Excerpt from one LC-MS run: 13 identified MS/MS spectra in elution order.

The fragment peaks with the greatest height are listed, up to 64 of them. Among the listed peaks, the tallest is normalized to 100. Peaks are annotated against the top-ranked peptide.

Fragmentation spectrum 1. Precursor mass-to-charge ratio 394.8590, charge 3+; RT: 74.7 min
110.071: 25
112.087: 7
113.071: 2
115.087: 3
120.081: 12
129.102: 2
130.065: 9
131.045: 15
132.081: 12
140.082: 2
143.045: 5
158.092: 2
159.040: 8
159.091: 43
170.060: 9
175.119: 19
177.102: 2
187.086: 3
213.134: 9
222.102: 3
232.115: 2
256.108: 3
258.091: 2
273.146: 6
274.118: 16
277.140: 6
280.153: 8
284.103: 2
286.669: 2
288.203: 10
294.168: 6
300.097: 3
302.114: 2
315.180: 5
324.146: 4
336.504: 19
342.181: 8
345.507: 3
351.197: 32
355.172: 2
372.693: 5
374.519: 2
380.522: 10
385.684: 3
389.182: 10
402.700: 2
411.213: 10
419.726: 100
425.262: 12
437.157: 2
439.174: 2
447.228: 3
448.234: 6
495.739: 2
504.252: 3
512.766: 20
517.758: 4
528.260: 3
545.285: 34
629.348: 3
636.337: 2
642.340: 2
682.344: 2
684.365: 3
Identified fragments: 175.119 [y1 +R], 288.203 [y2 +L], 448.234 [y3 +C[Carbamidomethyl]], 545.285 [y4 +P], 273.146 [y4(2+)], 351.197 [y5(2+) +R], 419.726 [y6(2+) +H], 280.153 [y6(3+)], 512.766 [y7(2+) +W], 342.181 [y7(3+)], 159.040 [b1 +[Carbamyl]-D], 158.092 [y1-NH3], 528.260 [y4-NH3], 684.365 [y5-NH3], 411.213 [y6-NH3(2+)], 504.252 [y7-NH3(2+)], 131.045 [a1], 389.182 [precursor-NH3(3+)], 258.091 [internal PC[Carbamidomethyl]], 294.168 [internal HR], 324.146 [internal WH], 110.071 [imm(H)], 112.087 [imm(R-NH3)], 159.091 [imm(W)]
First choice: [Carbamyl]-DWHRPC[Carbamidomethyl]LR [99%]
Mods: carbamylation on the N-terminus and carbamidomethylation on C6
Chemical formula: C50H75N19O13S
Mass error: +3.3 ppm
Order not fixed by the main ion series: none

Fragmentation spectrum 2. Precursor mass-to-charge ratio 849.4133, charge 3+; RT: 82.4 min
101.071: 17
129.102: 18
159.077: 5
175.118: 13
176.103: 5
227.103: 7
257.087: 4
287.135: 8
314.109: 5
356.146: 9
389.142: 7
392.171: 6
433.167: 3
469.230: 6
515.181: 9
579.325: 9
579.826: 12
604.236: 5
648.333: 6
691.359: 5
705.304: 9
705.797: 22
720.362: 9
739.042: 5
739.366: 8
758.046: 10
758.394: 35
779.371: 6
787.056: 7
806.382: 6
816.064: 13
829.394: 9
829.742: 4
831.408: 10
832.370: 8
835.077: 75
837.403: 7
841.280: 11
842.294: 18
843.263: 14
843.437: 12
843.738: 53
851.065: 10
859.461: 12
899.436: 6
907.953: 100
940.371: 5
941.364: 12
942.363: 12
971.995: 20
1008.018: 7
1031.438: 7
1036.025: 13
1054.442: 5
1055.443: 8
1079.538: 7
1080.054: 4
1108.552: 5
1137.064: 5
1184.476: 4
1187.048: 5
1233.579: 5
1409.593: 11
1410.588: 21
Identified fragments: 175.118 [y1 +R], 859.461 [y8], 579.325 [y11(2+) +AAR], 758.394 [y15(2+)], 907.953 [y18(2+) +PSD], 971.995 [y19(2+) +K], 1036.025 [y21(2+) +GA], 1079.538 [y22(2+) +S], 758.046 [y24(3+) +GG], 787.056 [y25(3+) +S], 816.064 [y26(3+) +S], 389.142 [b5], 604.236 [b8 +SGA], 1031.438 [b12], 899.436 [y18-NH3(2+)], 257.087 [b3-H2O], 314.109 [b4-H2O], 515.181 [b7-H2O], 843.738 [precursor-NH3(3+)], 579.826 [y11(2+) 13C]
First choice: [Carbamyl]-GSSGGSGAKPSDAASEAARPATSTLNR [90%]
Mods: carbamylation on the N-terminus
Chemical formula: C100H168N36O42
Mass error: +2.5 ppm
Order not fixed by the main ion series: G7-A8, P10-D12, A13-E16, A17-R19, P20-N26

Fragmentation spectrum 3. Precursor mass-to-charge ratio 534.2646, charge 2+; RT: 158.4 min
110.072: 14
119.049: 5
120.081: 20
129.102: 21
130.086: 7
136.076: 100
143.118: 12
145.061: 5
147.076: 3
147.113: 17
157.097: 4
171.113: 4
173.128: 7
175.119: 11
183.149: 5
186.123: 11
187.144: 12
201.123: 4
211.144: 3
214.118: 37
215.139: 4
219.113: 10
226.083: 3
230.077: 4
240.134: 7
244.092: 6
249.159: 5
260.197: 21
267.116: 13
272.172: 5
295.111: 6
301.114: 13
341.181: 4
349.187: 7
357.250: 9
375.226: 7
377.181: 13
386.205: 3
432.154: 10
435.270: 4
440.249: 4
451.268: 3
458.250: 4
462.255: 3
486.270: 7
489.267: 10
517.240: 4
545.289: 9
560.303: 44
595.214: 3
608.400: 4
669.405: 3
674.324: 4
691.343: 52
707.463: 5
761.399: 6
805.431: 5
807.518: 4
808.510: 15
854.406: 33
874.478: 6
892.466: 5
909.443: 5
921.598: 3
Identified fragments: 147.113 [y1 +K], 260.197 [y2 +L], 375.226 [y3 +D], 489.267 [y4 +N], 560.303 [y5 +A], 691.343 [y6 +M], 854.406 [y7 +Y], 214.118 [b2 +[Carbamyl]-GL], 377.181 [b3 +Y], 129.102 [y1-H2O], 130.086 [y1-NH3], 186.123 [a2], 349.187 [a3], 230.077 [internal ND], 267.116 [internal YM-CO], 295.111 [internal YM], 301.114 [internal AND], 432.154 [internal MAND], 136.076 [imm(Y)]
First choice: [Carbamyl]-GLYMANDLK [99%]
Mods: carbamylation on the N-terminus
Chemical formula: C46H74N12O15S
Mass error: +2.7 ppm
Order not fixed by the main ion series: G1-L2

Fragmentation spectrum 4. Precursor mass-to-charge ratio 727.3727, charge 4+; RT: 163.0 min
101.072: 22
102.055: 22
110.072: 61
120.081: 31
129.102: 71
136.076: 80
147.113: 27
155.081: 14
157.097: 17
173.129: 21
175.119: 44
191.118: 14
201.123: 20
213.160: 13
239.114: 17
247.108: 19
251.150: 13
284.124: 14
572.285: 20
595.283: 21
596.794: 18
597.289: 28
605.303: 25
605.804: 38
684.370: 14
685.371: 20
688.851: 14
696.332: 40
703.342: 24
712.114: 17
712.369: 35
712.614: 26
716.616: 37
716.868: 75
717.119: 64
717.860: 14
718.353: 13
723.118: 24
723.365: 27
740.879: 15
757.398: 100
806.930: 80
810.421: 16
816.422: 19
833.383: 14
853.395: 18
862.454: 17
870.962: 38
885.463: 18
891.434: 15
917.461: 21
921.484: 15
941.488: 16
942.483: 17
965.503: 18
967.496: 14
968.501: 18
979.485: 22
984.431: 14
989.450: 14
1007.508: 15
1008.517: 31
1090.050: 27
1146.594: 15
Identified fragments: 175.119 [y1 +R], 595.283 [y4 +QYE], 696.332 [y5 +T], 833.383 [y6 +H], 757.398 [y12(2+)], 806.930 [y13(2+) +V], 870.962 [y14(2+) +Q], 921.484 [y15(2+) +T], 1008.517 [y17(2+) +SS], 1090.050 [y18(2+) +Y], 1146.594 [y19(2+) +L], 810.421 [y20(3+) +H], 917.461 [y23(3+) +GYT], 157.097 [b1 +[Carbamyl]-L], 891.434 [b7], 862.454 [y14-NH3(2+)], 129.102 [a1], 723.118 [precursor-NH3(4+)], 239.114 [internal TH], 251.150 [internal HL], 101.072 [imm(Q)], 102.055 [imm(E)], 110.072 [imm(H)], 136.076 [imm(Y)], 723.365 [precursor-NH3(4+) 13C]
First choice: [Carbamyl]-LGYTHLYSSTQVSVRPLQHTQYER [99%]
Mods: carbamylation on the N-terminus
Chemical formula: C128H196N38O40
Mass error: +5.0 ppm
Order not fixed by the main ion series: G2-T4, S13-Q18, Q21-E23

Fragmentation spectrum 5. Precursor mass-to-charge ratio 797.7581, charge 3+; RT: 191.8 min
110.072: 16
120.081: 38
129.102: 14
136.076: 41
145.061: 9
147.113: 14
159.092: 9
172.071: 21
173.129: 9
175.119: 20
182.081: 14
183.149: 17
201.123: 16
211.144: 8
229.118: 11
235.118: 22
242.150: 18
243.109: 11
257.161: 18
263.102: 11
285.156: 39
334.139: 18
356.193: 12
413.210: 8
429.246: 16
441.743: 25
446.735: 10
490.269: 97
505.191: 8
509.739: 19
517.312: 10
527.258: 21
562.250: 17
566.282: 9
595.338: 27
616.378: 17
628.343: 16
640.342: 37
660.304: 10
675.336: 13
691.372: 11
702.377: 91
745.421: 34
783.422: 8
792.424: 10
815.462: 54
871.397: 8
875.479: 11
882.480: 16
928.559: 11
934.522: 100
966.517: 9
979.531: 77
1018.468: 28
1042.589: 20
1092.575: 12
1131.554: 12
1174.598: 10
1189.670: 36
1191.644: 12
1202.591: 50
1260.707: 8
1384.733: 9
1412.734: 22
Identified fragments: 175.119 [y1 +R], 517.312 [y4 +TQL], 616.378 [y5 +V], 745.421 [y6 +E], 882.480 [y7 +H], 441.743 [y7(2+)], 979.531 [y8 +P], 490.269 [y8(2+)], 1189.670 [y10 +PL], 595.338 [y10(2+)], 1260.707 [y11 +A], 145.061 [b1 +[Carbamyl]-T], 660.304 [b6], 871.397 [b8 +PN], 1018.468 [b9 +F], 509.739 [b9(2+)], 1131.554 [b10 +L], 566.282 [b10(2+)], 1202.591 [b11 +A], 1412.734 [b13 +PL], 1174.598 [a11], 1384.733 [a13], 173.129 [internal VT-CO], 183.149 [internal PL-CO], 201.123 [internal VT], 211.144 [internal PL], 229.118 [internal EV], 235.118 [internal PH], 242.150 [internal QL], 640.342 [internal PNFLAP], 110.072 [imm(H)], 120.081 [imm(F)]
First choice: [Carbamyl]-TSNASRPNFLAPLPHEVTQLR [99%]
Mods: carbamylation on the N-terminus
Chemical formula: C104H167N33O32
Mass error: +2.9 ppm
Order not fixed by the main ion series: S2-R6, P7-N8, P12-L13, T18-L20

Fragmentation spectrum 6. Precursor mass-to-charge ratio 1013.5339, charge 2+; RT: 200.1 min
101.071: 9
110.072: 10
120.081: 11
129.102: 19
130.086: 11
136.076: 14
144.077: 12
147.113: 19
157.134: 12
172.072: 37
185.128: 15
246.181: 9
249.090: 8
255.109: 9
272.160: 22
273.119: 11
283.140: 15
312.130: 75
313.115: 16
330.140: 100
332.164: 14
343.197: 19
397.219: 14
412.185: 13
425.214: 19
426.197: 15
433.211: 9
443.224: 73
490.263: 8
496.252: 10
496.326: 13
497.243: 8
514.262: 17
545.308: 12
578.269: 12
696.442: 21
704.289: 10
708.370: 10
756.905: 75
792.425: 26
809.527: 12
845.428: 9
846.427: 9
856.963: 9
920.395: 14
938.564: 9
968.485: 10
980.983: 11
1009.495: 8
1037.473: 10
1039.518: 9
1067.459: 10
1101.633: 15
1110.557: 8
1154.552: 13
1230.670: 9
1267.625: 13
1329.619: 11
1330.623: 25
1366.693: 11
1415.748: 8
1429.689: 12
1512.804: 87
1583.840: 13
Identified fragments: 147.113 [y1 +K], 246.181 [y2 +V], 496.326 [y4 +HI], 696.442 [y6 +SL], 809.527 [y7 +I], 938.564 [y8 +E], 1101.633 [y9 +Y], 1230.670 [y10 +E], 1415.748 [y12 +GQ], 1512.804 [y13 +P], 756.905 [y13(2+)], 1583.840 [y14 +A], 792.425 [y14(2+)], 172.072 [b1 +[Carbamyl]-Q], 273.119 [b2 +T], 330.140 [b3 +G], 443.224 [b4 +L], 514.262 [b5 +A], 1330.623 [b12], 129.102 [y1-H2O], 130.086 [y1-NH3], 255.109 [b2-H2O], 312.130 [b3-H2O], 313.115 [b3-NH3], 425.214 [b4-H2O], 426.197 [b4-NH3], 496.252 [b5-H2O], 144.077 [a1], 157.134 [internal LA-CO], 185.128 [internal LA], 272.160 [internal TGL], 283.140 [internal PGQ], 343.197 [internal TGLA], 412.185 [internal PGQE], 704.289 [internal PGQEYE], 101.071 [imm(Q)], 110.072 [imm(H)], 136.076 [imm(Y)]
First choice: [Carbamyl]-QTGLAPGQEYEISLHIVK [99%]
Mods: carbamylation on the N-terminus
Chemical formula: C90H144N24O29
Mass error: +0.1 ppm
Order not fixed by the main ion series: G7-Q8, S13-L14, H15-I16

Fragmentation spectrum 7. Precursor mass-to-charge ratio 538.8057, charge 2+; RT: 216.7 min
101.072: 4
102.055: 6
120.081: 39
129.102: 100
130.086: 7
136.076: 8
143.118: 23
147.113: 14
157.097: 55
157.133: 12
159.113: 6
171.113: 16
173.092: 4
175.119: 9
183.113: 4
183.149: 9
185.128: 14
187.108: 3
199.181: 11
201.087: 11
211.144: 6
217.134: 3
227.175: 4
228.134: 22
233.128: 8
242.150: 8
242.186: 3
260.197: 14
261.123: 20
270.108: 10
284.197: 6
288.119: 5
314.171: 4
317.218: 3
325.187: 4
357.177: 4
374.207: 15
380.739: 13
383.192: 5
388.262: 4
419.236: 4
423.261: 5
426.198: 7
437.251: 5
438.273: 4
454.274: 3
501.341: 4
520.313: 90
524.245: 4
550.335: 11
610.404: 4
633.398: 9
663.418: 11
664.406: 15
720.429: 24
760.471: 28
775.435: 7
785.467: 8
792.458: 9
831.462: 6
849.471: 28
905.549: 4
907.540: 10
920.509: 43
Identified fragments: 147.113 [y1 +K], 260.197 [y2 +L], 423.261 [y3 +Y], 520.313 [y4 +P], 633.398 [y5 +I], 720.429 [y6 +S], 849.471 [y7 +E], 920.509 [y8 +A], 157.097 [b1 +[Carbamyl]-I], 228.134 [b2 +A], 357.177 [b3 +E], 130.086 [y1-NH3], 242.186 [y2-H2O], 831.462 [y7-H2O], 426.198 [b4-H2O], 129.102 [a1], 173.092 [internal AE-CO], 183.149 [internal IP-CO], 201.087 [internal AE], 211.144 [internal IP], 233.128 [internal PY-CO], 261.123 [internal PY], 270.108 [internal AES-H2O], 288.119 [internal AES], 374.207 [internal IPY], 102.055 [imm(E)], 136.076 [imm(Y)]
First choice: [Carbamyl]-IAESIPYLK [99%]
Mods: carbamylation on the N-terminus
Chemical formula: C50H81N11O15
Mass error: +5.1 ppm
Order not fixed by the main ion series: none

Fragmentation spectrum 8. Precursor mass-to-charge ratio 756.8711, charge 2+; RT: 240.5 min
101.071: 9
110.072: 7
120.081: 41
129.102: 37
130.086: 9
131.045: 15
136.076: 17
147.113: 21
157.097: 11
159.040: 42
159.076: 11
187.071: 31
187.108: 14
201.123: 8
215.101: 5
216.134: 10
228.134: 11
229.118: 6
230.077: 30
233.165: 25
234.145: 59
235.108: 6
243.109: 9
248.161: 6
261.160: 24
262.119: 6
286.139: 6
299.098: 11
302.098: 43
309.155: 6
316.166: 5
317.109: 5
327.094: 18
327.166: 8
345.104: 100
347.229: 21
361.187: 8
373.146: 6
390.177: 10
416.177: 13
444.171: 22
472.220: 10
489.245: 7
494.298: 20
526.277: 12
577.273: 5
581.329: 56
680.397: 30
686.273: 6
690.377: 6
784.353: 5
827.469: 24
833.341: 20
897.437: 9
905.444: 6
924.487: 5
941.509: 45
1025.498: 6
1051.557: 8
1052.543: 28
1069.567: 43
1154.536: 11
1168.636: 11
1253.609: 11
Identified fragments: 147.113 [y1 +K], 234.145 [y2 +S], 347.229 [y3 +I], 494.298 [y4 +F], 581.329 [y5 +S], 680.397 [y6 +V], 827.469 [y7 +F], 941.509 [y8 +N], 1069.567 [y9 +Q], 1168.636 [y10 +V], 159.040 [b1 +[Carbamyl]-D], 230.077 [b2 +A], 345.104 [b3 +D], 444.171 [b4 +V], 686.273 [b6 +QN], 833.341 [b7 +F], 129.102 [y1-H2O], 130.086 [y1-NH3], 216.134 [y2-H2O], 924.487 [y8-NH3], 1051.557 [y9-H2O], 1052.543 [y9-NH3], 526.277 [y9-H2O(2+)], 327.094 [b3-H2O], 131.045 [a1], 317.109 [a3], 416.177 [a4], 159.076 [internal AD-CO], 187.071 [internal AD], 187.108 [internal VS], 201.123 [internal IS], 215.101 [internal DV], 228.134 [internal VQ], 233.165 [internal FI-CO], 235.108 [internal SF], 243.109 [internal QN], 261.160 [internal FI], 262.119 [internal NF], 286.139 [internal ADV], 361.187 [internal NFV], 390.177 [internal QNF], 489.245 [internal VQNF], 101.071 [imm(Q)], 120.081 [imm(F)]
First choice: [Carbamyl]-DADVQNFVSFISK [99%]
Mods: carbamylation on the N-terminus
Chemical formula: C67H101N17O23
Mass error: +1.3 ppm
Order not fixed by the main ion series: none

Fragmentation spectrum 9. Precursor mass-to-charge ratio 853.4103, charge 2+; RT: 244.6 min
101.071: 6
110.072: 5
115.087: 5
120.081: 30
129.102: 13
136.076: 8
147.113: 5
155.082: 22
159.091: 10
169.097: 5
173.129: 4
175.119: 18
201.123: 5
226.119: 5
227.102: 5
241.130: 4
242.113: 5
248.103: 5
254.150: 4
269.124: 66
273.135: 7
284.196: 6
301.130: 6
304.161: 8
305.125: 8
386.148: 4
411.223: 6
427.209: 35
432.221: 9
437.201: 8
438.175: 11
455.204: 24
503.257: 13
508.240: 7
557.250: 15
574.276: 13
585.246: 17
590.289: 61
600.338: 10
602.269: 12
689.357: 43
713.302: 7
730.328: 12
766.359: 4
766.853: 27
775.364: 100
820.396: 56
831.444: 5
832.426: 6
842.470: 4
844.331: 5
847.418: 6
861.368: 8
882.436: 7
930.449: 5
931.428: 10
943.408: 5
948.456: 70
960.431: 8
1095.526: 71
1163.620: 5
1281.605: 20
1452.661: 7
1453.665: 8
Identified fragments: 175.119 [y1 +R], 304.161 [y2 +E], 432.221 [y3 +Q], 503.257 [y4 +A], 590.289 [y5 +S], 689.357 [y6 +V], 820.396 [y7 +M], 948.456 [y8 +Q], 1095.526 [y9 +F], 1281.605 [y10 +W], 1452.661 [y12 +GN], 775.364 [y13(2+) +P], 254.150 [b2 +[Carbamyl]-IP], 930.449 [y8-H2O], 931.428 [y8-NH3], 766.359 [y13-H2O(2+)], 766.853 [y13-NH3(2+)], 129.102 [a1], 155.082 [internal PG], 269.124 [internal PGN], 273.135 [internal NW-CO], 301.130 [internal NW], 455.204 [internal PGNW], 602.269 [internal PGNWF], 730.328 [internal PGNWFQ], 101.071 [imm(Q)], 120.081 [imm(F)], 159.091 [imm(W)], 1453.665 [y12 13C]
First choice: [Carbamyl]-IPGNWFQMVSAQER [99%]
Mods: carbamylation on the N-terminus
Chemical formula: C75H112N22O22S
Mass error: +1.1 ppm
Order not fixed by the main ion series: G3-N4

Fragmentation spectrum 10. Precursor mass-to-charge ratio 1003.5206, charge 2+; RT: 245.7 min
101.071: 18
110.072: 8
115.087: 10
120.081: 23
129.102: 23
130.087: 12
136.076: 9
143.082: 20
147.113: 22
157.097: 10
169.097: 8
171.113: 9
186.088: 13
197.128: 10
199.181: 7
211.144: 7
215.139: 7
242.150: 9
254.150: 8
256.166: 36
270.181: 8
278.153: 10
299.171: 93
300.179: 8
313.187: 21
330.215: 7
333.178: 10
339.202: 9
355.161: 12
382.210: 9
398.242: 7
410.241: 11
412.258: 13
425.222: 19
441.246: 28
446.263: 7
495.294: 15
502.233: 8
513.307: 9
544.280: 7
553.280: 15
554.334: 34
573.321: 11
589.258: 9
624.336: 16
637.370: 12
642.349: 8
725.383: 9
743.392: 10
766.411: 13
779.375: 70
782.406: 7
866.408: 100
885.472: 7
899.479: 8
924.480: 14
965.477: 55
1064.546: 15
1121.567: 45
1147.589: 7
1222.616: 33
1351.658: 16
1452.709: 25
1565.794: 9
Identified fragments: 147.113 [y1 +K], 278.153 [y2 +M], 425.222 [y3 +F], 553.280 [y4 +Q], 779.375 [y6 +PE], 866.408 [y7 +S], 965.477 [y8 +V], 1064.546 [y9 +V], 1121.567 [y10 +G], 1222.616 [y11 +T], 1351.658 [y12 +E], 1452.709 [y13 +T], 1565.794 [y14 +L], 143.082 [b1 +[Carbamyl]-V], 256.166 [b2 +L], 313.187 [b3 +G], 441.246 [b4 +Q], 554.334 [b5 +L], 885.472 [b8 +TET], 129.102 [y1-H2O], 130.087 [y1-NH3], 637.370 [b6-H2O], 766.411 [b7-H2O], 924.480 [b9-H2O], 115.087 [a1], 157.097 [internal GV], 171.113 [internal LG], 186.088 [internal GQ], 197.128 [internal LT-H2O], 215.139 [internal LT], 242.150 [internal QL], 299.171 [internal LGQ], 355.161 [internal PEQ], 412.258 [internal LGQL], 502.233 [internal PEQF], 101.071 [imm(Q)], 120.081 [imm(F)]
First choice: [Carbamyl]-VLGQLTETGVVSPEQFMK [99%]
Mods: carbamylation on the N-terminus
Chemical formula: C88H144N22O29S
Mass error: +3.8 ppm
Order not fixed by the main ion series: P13-E14

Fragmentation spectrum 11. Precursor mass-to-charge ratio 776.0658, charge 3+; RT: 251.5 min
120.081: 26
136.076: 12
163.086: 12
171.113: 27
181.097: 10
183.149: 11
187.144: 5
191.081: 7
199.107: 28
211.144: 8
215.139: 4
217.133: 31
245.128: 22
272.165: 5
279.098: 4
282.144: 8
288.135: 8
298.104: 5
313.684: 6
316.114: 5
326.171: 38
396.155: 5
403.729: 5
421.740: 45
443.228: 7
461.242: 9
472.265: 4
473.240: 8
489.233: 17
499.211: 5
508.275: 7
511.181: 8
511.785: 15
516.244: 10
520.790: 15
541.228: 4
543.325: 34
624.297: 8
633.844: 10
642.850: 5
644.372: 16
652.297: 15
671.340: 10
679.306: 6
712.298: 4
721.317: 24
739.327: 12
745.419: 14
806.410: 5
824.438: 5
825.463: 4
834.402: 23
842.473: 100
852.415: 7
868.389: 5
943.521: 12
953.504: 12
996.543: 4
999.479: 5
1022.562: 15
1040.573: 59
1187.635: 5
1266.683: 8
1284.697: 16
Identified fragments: 543.325 [y5], 272.165 [y5(2+)], 644.372 [y6 +T], 745.419 [y7 +T], 842.473 [y8 +P], 421.740 [y8(2+)], 943.521 [y9 +T], 472.265 [y9(2+)], 1040.573 [y10 +P], 520.790 [y10(2+)], 1187.635 [y11 +F], 1284.697 [y12 +P], 642.850 [y12(2+)], 824.438 [y15(2+) +YSI], 191.081 [b1 +[Carbamyl]-F], 288.135 [b2 +P], 516.244 [b4 +LD], 679.306 [b5 +Y], 313.684 [y6-H2O(2+)], 1022.562 [y10-H2O], 511.785 [y10-H2O(2+)], 1266.683 [y12-H2O], 633.844 [y12-H2O(2+)], 163.086 [a1], 171.113 [internal PT-CO], 181.097 [internal PT-H2O], 183.149 [internal PL-CO], 187.144 [internal LT-CO], 199.107 [internal PT], 211.144 [internal PL], 215.139 [internal LT], 217.133 [internal PF-CO], 245.128 [internal PF], 279.098 [internal DY], 326.171 [internal PLD], 443.228 [internal PFPT], 461.242 [internal YSIP], 489.233 [internal PLDY], 652.297 [internal PLDYY], 739.327 [internal PLDYYS], 120.081 [imm(F)], 136.076 [imm(Y)]
First choice: [Carbamyl]-FPLDYYSIPFPTPTTPLTGR [99%]
Mods: carbamylation on the N-terminus
Chemical formula: C111H160N24O31
Mass error: +3.2 ppm
Order not fixed by the main ion series: L3-D4, Y6-I8, P16-R20

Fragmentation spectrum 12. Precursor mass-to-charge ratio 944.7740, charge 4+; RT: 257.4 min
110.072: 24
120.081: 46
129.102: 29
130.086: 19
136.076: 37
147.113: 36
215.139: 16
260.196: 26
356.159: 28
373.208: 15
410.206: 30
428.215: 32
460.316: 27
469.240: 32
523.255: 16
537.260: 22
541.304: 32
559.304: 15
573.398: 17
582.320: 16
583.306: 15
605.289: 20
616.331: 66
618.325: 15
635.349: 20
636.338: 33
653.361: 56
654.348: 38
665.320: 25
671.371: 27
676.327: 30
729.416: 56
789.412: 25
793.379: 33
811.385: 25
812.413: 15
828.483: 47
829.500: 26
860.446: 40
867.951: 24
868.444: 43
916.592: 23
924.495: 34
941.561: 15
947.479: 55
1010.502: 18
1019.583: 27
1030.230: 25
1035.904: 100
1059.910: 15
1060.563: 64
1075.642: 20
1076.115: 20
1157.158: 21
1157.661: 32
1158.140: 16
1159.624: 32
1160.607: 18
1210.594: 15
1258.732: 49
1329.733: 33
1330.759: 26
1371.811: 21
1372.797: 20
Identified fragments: 147.113 [y1 +K], 260.196 [y2 +I], 460.316 [y4 +TV], 573.398 [y5 +I], 1258.732 [y12], 1371.811 [y13 +L], 1075.642 [y20(2+)], 1157.158 [y21(2+) +Y], 1035.904 [y28(3+)], 671.371 [b7], 129.102 [y1-H2O], 130.086 [y1-NH3], 356.159 [b4-H2O], 469.240 [b5-H2O], 582.320 [b6-H2O], 583.306 [b6-NH3], 653.361 [b7-H2O], 654.348 [b7-NH3], 373.208 [internal GTTI], 110.072 [imm(H)], 136.076 [imm(Y)], 1157.661 [y21(2+) 13C]
First choice: NGTTILAPPDVQQQYLSSIQHLLGDGLTELITVIK [90%]
Mods: none
Chemical formula: C169H279N43O54
Mass error: +6.9 ppm
Order not fixed by the main ion series: N1-A7, P8-Q14, L16-L22, G24-L30, T32-V33

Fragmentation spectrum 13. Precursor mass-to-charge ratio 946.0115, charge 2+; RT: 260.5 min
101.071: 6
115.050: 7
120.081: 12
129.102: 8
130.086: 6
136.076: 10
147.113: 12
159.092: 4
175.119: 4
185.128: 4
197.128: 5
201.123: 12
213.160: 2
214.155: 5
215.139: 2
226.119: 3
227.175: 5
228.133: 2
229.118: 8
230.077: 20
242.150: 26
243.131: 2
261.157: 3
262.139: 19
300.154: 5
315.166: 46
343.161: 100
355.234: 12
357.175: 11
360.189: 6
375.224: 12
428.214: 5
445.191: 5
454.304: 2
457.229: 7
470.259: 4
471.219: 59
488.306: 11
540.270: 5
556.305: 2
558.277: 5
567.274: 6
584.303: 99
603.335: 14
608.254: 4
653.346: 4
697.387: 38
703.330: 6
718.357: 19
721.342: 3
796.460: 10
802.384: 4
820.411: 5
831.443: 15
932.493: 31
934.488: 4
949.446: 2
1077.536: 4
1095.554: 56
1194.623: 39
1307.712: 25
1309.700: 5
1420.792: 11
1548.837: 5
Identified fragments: 147.113 [y1 +K], 262.139 [y2 +D], 375.224 [y3 +I], 488.306 [y4 +L], 603.335 [y5 +D], 718.357 [y6 +D], 831.443 [y7 +I], 932.493 [y8 +T], 1095.554 [y9 +Y], 1194.623 [y10 +V], 1307.712 [y11 +L], 1420.792 [y12 +L], 1548.837 [y13 +Q], 115.050 [b1 +[Carbamyl]-A], 230.077 [b2 +D], 343.161 [b3 +I], 471.219 [b4 +Q], 584.303 [b5 +L], 697.387 [b6 +L], 796.460 [b7 +V], 129.102 [y1-H2O], 130.086 [y1-NH3], 1077.536 [y9-H2O], 567.274 [b5-NH3], 315.166 [a3], 556.305 [a5], 197.128 [internal TI-H2O], 201.123 [internal DI-CO], 213.160 [internal LV], 214.155 [internal IQ-CO], 215.139 [internal TI], 227.175 [internal LL], 229.118 [internal DI], 242.150 [internal IQ], 355.234 [internal IQL], 357.175 [internal DIQ], 445.191 [internal TIDD], 454.304 [internal QLLV], 457.229 [internal IDDL], 470.259 [internal DIQL], 101.071 [imm(Q)], 136.076 [imm(Y)]
First choice: [Carbamyl]-ADIQLLVYTIDDLIDK [99%]
Mods: carbamylation on the N-terminus
Chemical formula: C85H139N19O29
Mass error: +5.2 ppm
Order not fixed by the main ion series: none

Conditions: Organism: Homo sapiens. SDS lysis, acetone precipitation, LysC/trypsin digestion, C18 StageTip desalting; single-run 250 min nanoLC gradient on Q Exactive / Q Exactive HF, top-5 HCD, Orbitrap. Conditions of this sample: material: cell line; strain: KURAMOCHI. Proteins were digested with trypsin. Fragmentation type: HCD.